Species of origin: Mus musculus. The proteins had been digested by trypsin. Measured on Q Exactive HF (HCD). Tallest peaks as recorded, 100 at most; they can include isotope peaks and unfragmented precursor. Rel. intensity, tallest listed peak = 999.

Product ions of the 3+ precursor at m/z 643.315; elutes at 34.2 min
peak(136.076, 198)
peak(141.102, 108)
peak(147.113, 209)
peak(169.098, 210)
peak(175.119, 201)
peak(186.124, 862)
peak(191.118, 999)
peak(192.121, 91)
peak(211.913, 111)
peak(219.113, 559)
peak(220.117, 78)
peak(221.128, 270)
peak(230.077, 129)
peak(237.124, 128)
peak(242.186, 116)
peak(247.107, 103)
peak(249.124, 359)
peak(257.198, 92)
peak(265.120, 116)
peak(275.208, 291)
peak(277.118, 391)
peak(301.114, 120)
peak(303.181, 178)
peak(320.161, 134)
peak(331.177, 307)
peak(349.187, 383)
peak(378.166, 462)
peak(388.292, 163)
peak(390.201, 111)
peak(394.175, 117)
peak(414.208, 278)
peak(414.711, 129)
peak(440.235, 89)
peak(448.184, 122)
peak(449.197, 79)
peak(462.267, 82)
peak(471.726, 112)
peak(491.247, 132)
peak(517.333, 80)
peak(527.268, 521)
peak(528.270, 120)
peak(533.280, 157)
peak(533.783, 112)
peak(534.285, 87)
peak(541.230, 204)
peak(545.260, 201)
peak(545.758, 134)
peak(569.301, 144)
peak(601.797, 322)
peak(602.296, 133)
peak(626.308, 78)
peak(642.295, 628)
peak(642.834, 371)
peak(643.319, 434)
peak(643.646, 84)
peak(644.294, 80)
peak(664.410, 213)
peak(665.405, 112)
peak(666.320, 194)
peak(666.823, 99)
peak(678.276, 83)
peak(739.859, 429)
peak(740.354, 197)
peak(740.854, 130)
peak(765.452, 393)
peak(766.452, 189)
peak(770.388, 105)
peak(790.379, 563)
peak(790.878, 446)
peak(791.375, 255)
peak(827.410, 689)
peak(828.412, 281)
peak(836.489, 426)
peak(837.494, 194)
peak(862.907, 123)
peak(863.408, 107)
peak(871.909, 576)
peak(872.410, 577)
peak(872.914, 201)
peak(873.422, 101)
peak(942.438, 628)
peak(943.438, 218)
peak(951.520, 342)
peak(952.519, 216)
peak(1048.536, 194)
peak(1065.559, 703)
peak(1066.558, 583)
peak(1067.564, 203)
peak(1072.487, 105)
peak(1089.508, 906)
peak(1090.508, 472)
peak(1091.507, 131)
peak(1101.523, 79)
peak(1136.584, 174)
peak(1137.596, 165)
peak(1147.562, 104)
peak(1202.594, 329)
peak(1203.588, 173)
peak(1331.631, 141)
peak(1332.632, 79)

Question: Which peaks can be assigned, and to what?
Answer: 175.119 [y1 +R], 303.181 [y2 +Q], 440.235 [y3 +H], 527.268 [y4 +S], 770.388 [y6 +KD], 827.410 [y7 +G], 414.208 [y7^2+], 942.438 [y8 +D], 471.726 [y8^2+], 1089.508 [y9 +F], 545.260 [y9^2+], 1202.594 [y10 +I], 601.797 [y10^2+], 1331.631 [y11 +E], 666.320 [y11^2+], 739.859 [y12^2+ +F], 790.379 [y13^2+ +T], 871.909 [y14^2+ +Y], 186.124 [b2 +GK], 349.187 [b3 +Y], 1101.523 [b9], 1072.487 [y9-NH3], 862.907 [y14-H2O^2+], 169.098 [b2-NH3], 331.177 [b3-H2O], 643.319 [parent^3+], 221.128 [internal TF-CO], 237.124 [internal YT-CO], 247.107 [internal YT-H2O], 249.124 [internal TF], 265.120 [internal YT], 277.118 [internal FE], 378.166 [internal TFE], 390.201 [internal FEI], 491.247 [internal TFEI], 541.230 [internal YTFE], 136.076 [imm Y], 414.711 [y7^2+ isotope], 528.270 [y4 isotope], 545.758 [y9^2+ isotope], 602.296 [y10^2+ isotope], 666.823 [y11^2+ isotope], 740.354 [y12^2+ isotope], 740.854 [y12^2+ 2nd isotope], 790.878 [y13^2+ isotope], 791.375 [y13^2+ 2nd isotope], 828.412 [y7 isotope], 863.408 [y14-H2O^2+ isotope], 872.410 [y14^2+ isotope], 872.914 [y14^2+ 2nd isotope], 873.422 [y14^2+ 3rd isotope], 943.438 [y8 isotope], 1090.508 [y9 isotope], 1091.507 [y9 2nd isotope], 1203.588 [y10 isotope], 1332.632 [y11 isotope]

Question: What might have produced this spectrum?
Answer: GKYTFEIFDGKDSHQR, probability 0.99

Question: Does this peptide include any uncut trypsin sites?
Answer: 2 skipped, after K2 and K11.

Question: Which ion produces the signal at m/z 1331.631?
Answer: m/z 1331.631, ion y11, the last 11 residues (EIFDGKDSHQR), charge 1+.